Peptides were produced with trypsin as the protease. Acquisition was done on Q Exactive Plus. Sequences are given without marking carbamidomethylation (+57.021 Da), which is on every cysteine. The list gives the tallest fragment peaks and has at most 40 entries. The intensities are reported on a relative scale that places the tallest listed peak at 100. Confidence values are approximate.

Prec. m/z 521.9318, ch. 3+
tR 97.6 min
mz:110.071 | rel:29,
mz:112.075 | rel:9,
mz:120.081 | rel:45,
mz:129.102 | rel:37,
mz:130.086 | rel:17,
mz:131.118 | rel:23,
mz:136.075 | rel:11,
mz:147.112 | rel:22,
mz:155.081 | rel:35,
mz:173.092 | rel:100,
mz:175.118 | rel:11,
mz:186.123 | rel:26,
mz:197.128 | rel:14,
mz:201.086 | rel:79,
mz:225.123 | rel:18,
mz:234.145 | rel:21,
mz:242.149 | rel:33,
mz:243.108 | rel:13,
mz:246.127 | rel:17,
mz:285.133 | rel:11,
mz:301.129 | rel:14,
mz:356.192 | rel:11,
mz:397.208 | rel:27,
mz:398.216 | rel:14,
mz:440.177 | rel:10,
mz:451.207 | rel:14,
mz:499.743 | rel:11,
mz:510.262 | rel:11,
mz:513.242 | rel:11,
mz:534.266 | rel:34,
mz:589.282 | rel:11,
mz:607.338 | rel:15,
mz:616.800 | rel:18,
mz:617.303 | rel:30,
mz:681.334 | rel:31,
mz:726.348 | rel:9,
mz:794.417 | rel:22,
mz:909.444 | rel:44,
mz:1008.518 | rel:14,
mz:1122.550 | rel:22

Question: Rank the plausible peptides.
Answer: AELQNVDLFHYSK
Est. probability: 99%

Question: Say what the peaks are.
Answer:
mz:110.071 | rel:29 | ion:imm H,
mz:112.075 | rel:9 | ion:n/a,
mz:120.081 | rel:45 | ion:imm F,
mz:129.102 | rel:37 | ion:y1-H2O,
mz:130.086 | rel:17 | ion:y1-NH3,
mz:131.118 | rel:23 | ion:n/a,
mz:136.075 | rel:11 | ion:imm Y,
mz:147.112 | rel:22 | ion:y1,
mz:155.081 | rel:35 | ion:n/a,
mz:173.092 | rel:100 | ion:a2,
mz:175.118 | rel:11 | ion:n/a,
mz:186.123 | rel:26 | ion:n/a,
mz:197.128 | rel:14 | ion:n/a,
mz:201.086 | rel:79 | ion:b2,
mz:225.123 | rel:18 | ion:n/a,
mz:234.145 | rel:21 | ion:y2,
mz:242.149 | rel:33 | ion:internal-LQ,
mz:243.108 | rel:13 | ion:internal-QN,
mz:246.127 | rel:17 | ion:n/a,
mz:285.133 | rel:11 | ion:internal-FH,
mz:301.129 | rel:14 | ion:internal-HY,
mz:356.192 | rel:11 | ion:internal-LQN,
mz:397.208 | rel:27 | ion:y3,
mz:398.216 | rel:14 | ion:internal-LFH,
mz:440.177 | rel:10 | ion:n/a,
mz:451.207 | rel:14 | ion:n/a,
mz:499.743 | rel:11 | ion:n/a,
mz:510.262 | rel:11 | ion:n/a,
mz:513.242 | rel:11 | ion:internal-DLFH,
mz:534.266 | rel:34 | ion:y4,
mz:589.282 | rel:11 | ion:n/a,
mz:607.338 | rel:15 | ion:n/a,
mz:616.800 | rel:18 | ion:y10-H2O++,
mz:617.303 | rel:30 | ion:y10-NH3++,
mz:681.334 | rel:31 | ion:y5,
mz:726.348 | rel:9 | ion:n/a,
mz:794.417 | rel:22 | ion:y6,
mz:909.444 | rel:44 | ion:y7,
mz:1008.518 | rel:14 | ion:y8,
mz:1122.550 | rel:22 | ion:y9

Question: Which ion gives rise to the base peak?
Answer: The ion observed at m/z 173.092 is a2. It represents the first 2 residues (AE), charge 1+, minus CO.

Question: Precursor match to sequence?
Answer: That is an error of +0.4 ppm, since the calculated m/z is 521.9316.